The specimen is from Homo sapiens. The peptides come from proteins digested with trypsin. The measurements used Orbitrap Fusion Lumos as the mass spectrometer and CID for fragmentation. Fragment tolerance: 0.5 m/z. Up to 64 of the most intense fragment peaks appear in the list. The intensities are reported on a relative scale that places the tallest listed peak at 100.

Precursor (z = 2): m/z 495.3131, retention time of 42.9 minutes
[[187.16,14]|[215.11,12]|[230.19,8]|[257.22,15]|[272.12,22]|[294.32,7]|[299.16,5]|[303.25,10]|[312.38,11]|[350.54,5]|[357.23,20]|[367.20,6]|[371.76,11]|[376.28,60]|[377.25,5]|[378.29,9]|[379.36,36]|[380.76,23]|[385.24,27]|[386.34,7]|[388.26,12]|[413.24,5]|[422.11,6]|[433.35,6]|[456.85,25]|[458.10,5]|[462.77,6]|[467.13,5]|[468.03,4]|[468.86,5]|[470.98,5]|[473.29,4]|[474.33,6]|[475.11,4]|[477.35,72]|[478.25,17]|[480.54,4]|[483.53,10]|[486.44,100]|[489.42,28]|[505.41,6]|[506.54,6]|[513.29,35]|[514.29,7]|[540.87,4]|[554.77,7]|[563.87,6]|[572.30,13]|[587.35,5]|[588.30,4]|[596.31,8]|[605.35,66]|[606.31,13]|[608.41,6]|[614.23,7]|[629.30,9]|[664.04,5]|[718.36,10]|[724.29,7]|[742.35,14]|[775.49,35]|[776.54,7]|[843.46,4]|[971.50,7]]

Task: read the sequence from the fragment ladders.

Precursor m/z 495.3131 at 2+ works out to 988.612 Da neutral mass.

With water plus a proton (19.018) as the starting point, the y ladder from the C-terminus reads:
y1 376.28: +357.26 = K(+229.16)
y2 477.35: +101.07 = T
y3 605.35: +128.00 = Q
y4 718.36: +113.01 = L/I
y5 775.49: +57.13 = G
Spacing between the final y ion and MH+: 214.13 = possibly D + V, or L/I + T

The b series goes from the N-terminus, and its starting value is a proton (1.007):
b2 215.11: +214.10 = possibly D + V, or L/I + T
b3 272.12: +57.01 = G
b4 385.24: +113.12 = L/I
b5 513.29: +128.05 = Q
b6 614.23: +100.94 = T
From the last b ion to the whole peptide (MH+, less water): 357.38 = K(+229.16)

Result: (214.10 Da)GLQTK[+229.1629], incomplete where a mass is shown. L is written for L/I.

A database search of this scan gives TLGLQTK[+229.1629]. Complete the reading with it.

214.10: TL, 214.132 by calculation
Total: 988.612 Da calculated, 988.612 Da from the precursor.

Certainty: secure
Marked peaks: 376.28 is y(1); 477.35 is y(2); 605.35 is y(3); 718.36 is y(4); 775.49 is y(5); 388.26 is y(5) 2+; 215.11 is b(2); 272.12 is b(3); 385.24 is b(4); 513.29 is b(5); 614.23 is b(6); 587.35 is y(3)-H2O; 379.36 is y(5)-H2O 2+; 367.20 is b(4)-H2O; 596.31 is b(6)-H2O; 187.16 is a(2); 357.23 is a(4); 486.44 is p-H2O 2+; 377.25 is y(1) 13C; 386.34 is b(4) 13C; 478.25 is y(2) 13C; 514.29 is b(5) 13C; 606.31 is y(3) 13C; 776.54 is y(5) 13C